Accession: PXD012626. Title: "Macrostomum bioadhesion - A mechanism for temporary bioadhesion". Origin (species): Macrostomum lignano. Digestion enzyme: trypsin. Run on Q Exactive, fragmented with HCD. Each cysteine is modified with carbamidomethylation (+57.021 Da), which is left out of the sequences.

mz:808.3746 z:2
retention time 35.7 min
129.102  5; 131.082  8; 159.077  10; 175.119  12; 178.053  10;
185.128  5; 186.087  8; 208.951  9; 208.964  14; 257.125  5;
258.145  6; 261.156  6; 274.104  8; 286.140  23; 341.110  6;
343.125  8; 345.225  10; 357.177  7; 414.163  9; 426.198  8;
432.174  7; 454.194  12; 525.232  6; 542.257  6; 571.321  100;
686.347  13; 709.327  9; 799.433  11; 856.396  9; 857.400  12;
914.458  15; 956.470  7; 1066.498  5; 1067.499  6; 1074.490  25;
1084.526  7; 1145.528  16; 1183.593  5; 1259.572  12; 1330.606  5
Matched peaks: 175.119 y1+ +R, 345.225 y3+ +AV, 571.321 y5+ +PE, 686.347 y6+ +D, 799.433 y7+ +I, 914.458 y8+ +D, 1074.490 y9+ +C, 1145.528 y10+ +A, 1259.572 y11+ +N, 1330.606 y12+ +A, 286.140 b3+ +GDI, 357.177 b4+ +A, 542.257 b6+ +NA, 454.194 b5-NH3+, 525.232 b6-NH3+, 258.145 a3+, 185.128 IA internal, 186.087 AN internal, 257.125 ANA internal
Rank 1: GDIANACDIDPEAVR
Match confidence: confident
PTMs: only the fixed ones
Precursor mass error: +2.4 ppm
Intensity explained: 64%
Backbone bonds with an ion: 10 of 14
Order not fixed by the main ion series: G1-I3, P11-E12, A13-V14